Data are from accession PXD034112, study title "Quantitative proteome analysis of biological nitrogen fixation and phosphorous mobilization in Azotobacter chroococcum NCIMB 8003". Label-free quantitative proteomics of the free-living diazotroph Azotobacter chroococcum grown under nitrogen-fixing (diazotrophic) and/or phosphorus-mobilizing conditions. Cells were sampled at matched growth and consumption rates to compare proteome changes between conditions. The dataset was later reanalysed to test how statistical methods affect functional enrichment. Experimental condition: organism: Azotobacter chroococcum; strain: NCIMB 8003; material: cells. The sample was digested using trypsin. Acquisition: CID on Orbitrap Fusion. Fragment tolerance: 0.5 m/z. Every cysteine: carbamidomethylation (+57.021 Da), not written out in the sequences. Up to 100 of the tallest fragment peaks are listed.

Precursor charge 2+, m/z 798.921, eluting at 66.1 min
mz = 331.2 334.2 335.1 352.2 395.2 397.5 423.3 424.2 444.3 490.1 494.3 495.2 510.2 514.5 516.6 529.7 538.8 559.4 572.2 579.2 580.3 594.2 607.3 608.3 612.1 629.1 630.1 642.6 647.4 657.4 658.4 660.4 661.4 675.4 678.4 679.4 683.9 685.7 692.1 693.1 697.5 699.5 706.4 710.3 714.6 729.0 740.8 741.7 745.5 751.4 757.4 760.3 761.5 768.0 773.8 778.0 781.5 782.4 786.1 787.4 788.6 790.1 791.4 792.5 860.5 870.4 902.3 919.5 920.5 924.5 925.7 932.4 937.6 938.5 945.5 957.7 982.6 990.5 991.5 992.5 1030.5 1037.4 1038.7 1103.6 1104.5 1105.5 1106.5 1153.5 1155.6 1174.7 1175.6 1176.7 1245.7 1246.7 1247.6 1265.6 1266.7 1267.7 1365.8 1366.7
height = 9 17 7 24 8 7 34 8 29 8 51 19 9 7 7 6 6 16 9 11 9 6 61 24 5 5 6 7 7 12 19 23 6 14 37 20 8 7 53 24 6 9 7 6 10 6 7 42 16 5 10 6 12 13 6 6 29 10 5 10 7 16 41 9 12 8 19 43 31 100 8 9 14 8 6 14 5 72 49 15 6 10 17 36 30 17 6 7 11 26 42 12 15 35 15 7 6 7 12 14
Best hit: DVHAALAQMTDIVGR
Reliability: firm
Also possible: nothing close
Modified residues: none; Calculated mass: 1595.8090 Da; Explained intensity: 54%; Bonds covered: 13 of 14; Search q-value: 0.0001; Order not fixed by the main ion series: G14-R15
Peak annotations:
- 331.2: y3
- 334.2: b3-H2O
- 352.2: b3
- 395.2: a4
- 423.3: b4
- 424.2: b4+i
- 444.3: y4
- 494.3: b5
- 495.2: b5+i
- 559.4: y5
- 607.3: b6
- 608.3: b6+i
- 660.4: y6
- 678.4: b7
- 679.4: b7+i
- 692.1: y13^2
- 741.7: y14^2
- 790.1: precursor-H2O^2
- 791.4: y7
- 792.5: y7+i
- 919.5: y8
- 920.5: y8+i
- 937.6: b9
- 938.5: b9+i
- 990.5: y9
- 991.5: y9+i
- 1038.7: b10
- 1103.6: y10
- 1104.5: y10+i
- 1153.5: b11
- 1174.7: y11
- 1245.7: y12
- 1365.8: b13